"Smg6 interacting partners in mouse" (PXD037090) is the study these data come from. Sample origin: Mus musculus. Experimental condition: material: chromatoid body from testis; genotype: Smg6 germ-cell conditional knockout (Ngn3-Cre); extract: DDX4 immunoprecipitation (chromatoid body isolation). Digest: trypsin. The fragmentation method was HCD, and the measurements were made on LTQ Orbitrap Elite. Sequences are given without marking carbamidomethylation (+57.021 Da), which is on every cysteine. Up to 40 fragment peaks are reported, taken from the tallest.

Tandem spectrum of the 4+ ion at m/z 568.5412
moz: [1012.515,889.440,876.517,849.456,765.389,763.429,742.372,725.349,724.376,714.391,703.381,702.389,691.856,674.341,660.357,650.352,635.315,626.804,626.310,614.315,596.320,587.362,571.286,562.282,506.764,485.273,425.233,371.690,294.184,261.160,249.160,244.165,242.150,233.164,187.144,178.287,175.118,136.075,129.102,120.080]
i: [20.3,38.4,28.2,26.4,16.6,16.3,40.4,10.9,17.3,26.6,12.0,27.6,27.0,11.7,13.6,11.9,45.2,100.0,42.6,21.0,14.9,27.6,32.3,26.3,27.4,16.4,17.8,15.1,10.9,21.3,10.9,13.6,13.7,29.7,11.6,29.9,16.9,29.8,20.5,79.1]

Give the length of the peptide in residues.
Its length is 19 residues.

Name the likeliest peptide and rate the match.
{"DGKALEQFLQEYFDGNLKR": "99%"}

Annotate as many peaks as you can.
120.08 is imm F, 136.08 is imm Y, 175.12 is y1, 233.16 is internal-FL-CO, 242.15 is internal-LQ, 261.16 is internal-FL, 294.18 is y5^2, 371.69 is b7^2, 425.23 is y7^2, 485.27 is b5, 506.76 is y8^2, 562.28 is y9-H2O^2, 571.29 is y9^2, 587.36 is y5, 614.32 is b6, 626.31 is y10-H2O^2, 626.80 is y10-NH3^2, 635.32 is y10^2, 691.86 is y11^2, 702.39 is y6, 725.35 is b7-NH3, 742.37 is b7, 765.39 is y12^2, 849.46 is y7, 889.44 is b8, 1012.52 is y8